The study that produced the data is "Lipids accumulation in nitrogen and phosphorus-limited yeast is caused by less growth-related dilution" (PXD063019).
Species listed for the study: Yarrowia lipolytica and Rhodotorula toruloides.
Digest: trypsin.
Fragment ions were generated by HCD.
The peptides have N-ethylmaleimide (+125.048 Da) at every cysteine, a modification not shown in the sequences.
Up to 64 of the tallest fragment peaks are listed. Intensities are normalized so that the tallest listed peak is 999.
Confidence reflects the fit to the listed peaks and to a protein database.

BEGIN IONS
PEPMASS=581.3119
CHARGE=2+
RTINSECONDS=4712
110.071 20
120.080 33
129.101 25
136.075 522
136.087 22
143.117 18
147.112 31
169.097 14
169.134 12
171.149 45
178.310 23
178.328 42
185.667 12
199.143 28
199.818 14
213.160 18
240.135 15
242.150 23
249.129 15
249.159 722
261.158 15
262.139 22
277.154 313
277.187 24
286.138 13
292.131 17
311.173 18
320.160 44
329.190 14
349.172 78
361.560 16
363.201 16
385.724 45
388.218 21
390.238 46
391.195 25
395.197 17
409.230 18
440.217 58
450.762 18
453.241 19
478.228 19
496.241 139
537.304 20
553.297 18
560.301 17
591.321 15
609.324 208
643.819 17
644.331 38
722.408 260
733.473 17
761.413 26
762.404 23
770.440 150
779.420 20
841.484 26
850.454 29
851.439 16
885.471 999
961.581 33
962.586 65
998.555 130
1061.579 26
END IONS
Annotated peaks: 120.08 = immonium F; 129.10 = y1-H2O; 136.08 = immonium Y; 147.11 = y1; 249.16 = a2; 261.16 = int LF; 262.14 = y2; 277.15 = b2; 349.17 = y3; 390.24 = int LYL; 440.22 = b3; 478.23 = y4-H2O; 496.24 = y4; 537.30 = int YLLF; 553.30 = b4; 609.32 = y5; 722.41 = y6; 885.47 = y7; 998.56 = y8
Best candidate: YLYLLFSDK
Reliability: confident
Not ruled out: none
Mods: none
Formula: C58H84N10O15
Error: -2.2 ppm
Share of listed intensity explained: 76%
Bonds covered: 8 of 8
Residues whose order the peaks leave open: none